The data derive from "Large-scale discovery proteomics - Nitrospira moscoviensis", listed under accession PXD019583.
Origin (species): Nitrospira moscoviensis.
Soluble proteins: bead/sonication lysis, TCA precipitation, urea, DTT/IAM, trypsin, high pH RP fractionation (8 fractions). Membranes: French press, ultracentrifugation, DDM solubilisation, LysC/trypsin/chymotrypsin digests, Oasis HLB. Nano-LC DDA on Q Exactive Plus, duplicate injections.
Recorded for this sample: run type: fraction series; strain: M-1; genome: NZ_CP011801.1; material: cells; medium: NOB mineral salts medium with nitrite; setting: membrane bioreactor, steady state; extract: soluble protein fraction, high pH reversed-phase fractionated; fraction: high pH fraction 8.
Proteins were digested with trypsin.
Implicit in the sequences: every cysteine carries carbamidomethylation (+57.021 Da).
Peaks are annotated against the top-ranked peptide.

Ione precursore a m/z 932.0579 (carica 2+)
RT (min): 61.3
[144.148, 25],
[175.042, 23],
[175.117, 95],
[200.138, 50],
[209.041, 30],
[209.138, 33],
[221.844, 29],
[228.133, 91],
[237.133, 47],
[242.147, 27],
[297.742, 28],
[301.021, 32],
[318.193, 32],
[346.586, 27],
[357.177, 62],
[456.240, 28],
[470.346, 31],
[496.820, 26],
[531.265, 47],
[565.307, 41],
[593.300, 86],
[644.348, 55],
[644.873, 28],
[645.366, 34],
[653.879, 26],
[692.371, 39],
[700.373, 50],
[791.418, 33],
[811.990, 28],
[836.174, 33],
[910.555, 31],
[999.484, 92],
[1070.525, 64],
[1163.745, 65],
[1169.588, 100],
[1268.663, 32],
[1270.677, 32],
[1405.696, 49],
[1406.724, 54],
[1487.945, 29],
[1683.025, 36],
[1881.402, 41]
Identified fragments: y1 (175.117); b2 (242.147); b13-H2O²⁺ (644.873); b13-NH3²⁺ (645.366); b13²⁺ (653.879); b7 (700.373); y11 (1163.745)
Possible sequences:
* IQSSGARPPIVVTLAVVR 60%
Measured neutral mass: 1862.101 Da